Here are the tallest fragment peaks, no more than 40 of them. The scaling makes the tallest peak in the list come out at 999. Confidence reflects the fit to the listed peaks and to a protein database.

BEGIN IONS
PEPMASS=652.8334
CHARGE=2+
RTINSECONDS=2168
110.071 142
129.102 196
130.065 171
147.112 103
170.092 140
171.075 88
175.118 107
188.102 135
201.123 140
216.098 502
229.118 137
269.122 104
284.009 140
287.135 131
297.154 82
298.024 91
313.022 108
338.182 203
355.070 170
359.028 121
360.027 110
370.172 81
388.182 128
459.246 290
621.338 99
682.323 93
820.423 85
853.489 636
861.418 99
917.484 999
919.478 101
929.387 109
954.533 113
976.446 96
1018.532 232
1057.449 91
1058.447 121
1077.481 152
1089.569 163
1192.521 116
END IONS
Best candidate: NTATPAQLM[+15.9949]SVR
Probability correct: 99%
Molecular formula: C53H93N17O19S | Precursor mass error: -2.4 ppm | Explained intensity: 55% | Bonds covered: 5 of 11 | Source protein: Endonuclease/exonuclease/phosphatase family domain-containing protein 1 (EEPD1, Q7L9B9) | Position in protein: 140-151 | Precursor neutral mass: 1303.652 Da | Order not shown by the fragments: N1-T2, P5-Q7, L8-V11
Ions assigned:
- y8, 917.484
- y8-64, 853.489
- b2, 216.098
- y8^2, 459.246
- y9, 1018.532
- y10, 1089.569
- a2, 188.102
- b3, 287.135
- b4, 388.182
- y9-64, 954.533
- y1, 175.118
- b3-18, 269.122
- y5, 621.338
- int(PAQ), 297.154
- b4-18, 370.172

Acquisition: The sample is from Homo sapiens. The data were collected using HCD fragmentation.